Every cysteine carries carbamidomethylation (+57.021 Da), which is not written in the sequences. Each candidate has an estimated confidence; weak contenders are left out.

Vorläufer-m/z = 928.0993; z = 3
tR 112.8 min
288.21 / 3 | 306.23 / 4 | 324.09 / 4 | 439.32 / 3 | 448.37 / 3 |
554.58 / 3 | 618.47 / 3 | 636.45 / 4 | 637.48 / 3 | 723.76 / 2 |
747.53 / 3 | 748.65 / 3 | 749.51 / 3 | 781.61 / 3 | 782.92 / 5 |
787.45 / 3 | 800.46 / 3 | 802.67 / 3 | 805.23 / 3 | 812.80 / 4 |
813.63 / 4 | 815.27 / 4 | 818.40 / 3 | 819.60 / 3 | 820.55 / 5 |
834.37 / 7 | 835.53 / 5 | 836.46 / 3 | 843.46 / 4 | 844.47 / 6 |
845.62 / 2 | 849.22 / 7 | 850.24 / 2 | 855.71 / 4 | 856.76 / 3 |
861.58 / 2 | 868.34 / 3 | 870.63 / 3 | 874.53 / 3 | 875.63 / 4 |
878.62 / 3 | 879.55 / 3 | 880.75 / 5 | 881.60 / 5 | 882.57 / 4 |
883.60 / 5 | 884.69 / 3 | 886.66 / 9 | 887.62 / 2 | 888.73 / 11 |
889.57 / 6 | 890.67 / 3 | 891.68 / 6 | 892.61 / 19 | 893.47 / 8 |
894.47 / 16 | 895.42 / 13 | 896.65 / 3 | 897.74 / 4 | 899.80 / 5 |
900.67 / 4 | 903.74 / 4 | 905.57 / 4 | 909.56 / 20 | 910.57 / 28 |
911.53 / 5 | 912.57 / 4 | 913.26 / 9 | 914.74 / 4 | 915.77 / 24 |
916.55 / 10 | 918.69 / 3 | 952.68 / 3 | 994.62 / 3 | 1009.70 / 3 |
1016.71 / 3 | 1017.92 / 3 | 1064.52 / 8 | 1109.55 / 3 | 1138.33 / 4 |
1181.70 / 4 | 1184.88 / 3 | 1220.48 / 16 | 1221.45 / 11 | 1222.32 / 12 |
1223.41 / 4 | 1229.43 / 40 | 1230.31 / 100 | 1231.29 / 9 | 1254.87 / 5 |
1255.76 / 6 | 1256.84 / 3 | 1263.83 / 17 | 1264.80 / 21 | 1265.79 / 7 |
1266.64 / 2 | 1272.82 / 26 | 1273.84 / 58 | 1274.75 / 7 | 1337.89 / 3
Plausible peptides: no reliable match
Neutral mass: 2781.276 Da

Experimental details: Sample species: Homo sapiens. Conditions of this sample: material: carotid atherosclerotic plaque tissue; clinical group: carotid atherosclerosis; method: SDS-PAGE in-gel tryptic digest, label-free LC-MS/MS; fraction: gel band 1. Protease: trypsin. MS/MS fragmentation: CID. Fragment masses are of low resolution, good to about 0.5 m/z.